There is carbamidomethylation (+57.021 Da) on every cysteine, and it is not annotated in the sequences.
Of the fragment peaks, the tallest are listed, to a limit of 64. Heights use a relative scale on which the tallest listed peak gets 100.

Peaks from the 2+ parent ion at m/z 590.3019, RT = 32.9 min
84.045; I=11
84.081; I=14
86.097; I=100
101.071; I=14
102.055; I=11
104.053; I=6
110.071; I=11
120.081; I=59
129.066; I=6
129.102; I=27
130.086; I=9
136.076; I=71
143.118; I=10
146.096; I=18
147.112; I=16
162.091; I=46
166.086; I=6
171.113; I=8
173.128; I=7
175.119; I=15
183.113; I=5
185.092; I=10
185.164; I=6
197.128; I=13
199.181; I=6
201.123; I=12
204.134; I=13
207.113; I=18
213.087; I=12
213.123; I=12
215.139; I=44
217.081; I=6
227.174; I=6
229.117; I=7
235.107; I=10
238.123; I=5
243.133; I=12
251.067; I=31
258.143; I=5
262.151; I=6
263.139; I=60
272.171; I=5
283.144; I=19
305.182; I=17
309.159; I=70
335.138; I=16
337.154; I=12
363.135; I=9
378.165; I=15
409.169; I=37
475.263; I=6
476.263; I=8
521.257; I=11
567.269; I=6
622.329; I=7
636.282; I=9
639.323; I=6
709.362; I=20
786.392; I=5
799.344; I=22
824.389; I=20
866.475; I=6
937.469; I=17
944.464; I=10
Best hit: EILDSFNVSR 0.99
Mods: none
Calculated mass: 1178.5932 Da
Backbone bonds with an ion: 7 of 9
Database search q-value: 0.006
Observed mass: 1178.589 Da
Stretches of unproven order: E1-I2, N7-V8
Identified fragments: 84.045 = imm. E-H2O, 86.097 = imm. L/I, 102.055 = a1+, 120.081 = imm. F, 175.119 = y1+, 215.139 = a2+, 243.133 = b2+, 262.151 = y2+, 475.263 = y4+, 622.329 = y5+, 709.362 = y6+, 824.389 = y7+, 937.469 = y8+

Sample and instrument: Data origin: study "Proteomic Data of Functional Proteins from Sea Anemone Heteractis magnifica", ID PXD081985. Experimental condition: organism: Heteractis magnifica; material: tentacle tissue. Proteins were digested with trypsin. Mass spectrometer: Q Exactive. Fragmentation method: HCD.